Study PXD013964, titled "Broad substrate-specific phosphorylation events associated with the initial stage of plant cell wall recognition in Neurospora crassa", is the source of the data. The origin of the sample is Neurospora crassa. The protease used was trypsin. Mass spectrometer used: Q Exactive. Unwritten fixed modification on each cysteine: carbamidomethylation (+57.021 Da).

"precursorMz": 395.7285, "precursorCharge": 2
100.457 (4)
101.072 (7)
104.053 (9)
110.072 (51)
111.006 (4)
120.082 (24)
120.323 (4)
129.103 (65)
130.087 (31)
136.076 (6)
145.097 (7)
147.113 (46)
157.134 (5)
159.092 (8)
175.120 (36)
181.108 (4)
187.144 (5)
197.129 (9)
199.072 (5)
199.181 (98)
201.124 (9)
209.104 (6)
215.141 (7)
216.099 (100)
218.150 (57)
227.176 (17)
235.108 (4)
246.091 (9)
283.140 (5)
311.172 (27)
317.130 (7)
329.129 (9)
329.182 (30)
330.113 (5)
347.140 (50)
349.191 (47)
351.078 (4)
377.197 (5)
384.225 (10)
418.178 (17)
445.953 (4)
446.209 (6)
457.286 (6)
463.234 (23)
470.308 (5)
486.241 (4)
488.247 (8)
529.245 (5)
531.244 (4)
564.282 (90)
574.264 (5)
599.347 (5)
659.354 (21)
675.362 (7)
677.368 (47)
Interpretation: ILTNMAK
Conf.: 0.99
Modifications: none
Molecular formula: C34H63N9O10S
Calculated monoisotopic mass: 789.4419 Da
Precursor neutral mass: 789.442 Da
Residues whose order the peaks leave open: none
Assignments:
147.113,y1
218.150,y2
349.191,y3
463.234,y4
564.282,y5
677.368,y6
227.176,b2
129.103,y1-H2O
130.087,y1-NH3
201.124,y2-NH3
446.209,y4-NH3
659.354,y6-H2O
199.181,a2
187.144,internal LT-CO
197.129,internal LT-H2O
215.141,internal LT
216.099,internal TN
246.091,internal NM
311.172,internal LTN-H2O
317.130,internal NMA
329.129,internal TNM-H2O
329.182,internal LTN
347.140,internal TNM
418.178,internal TNMA
104.053,imm. M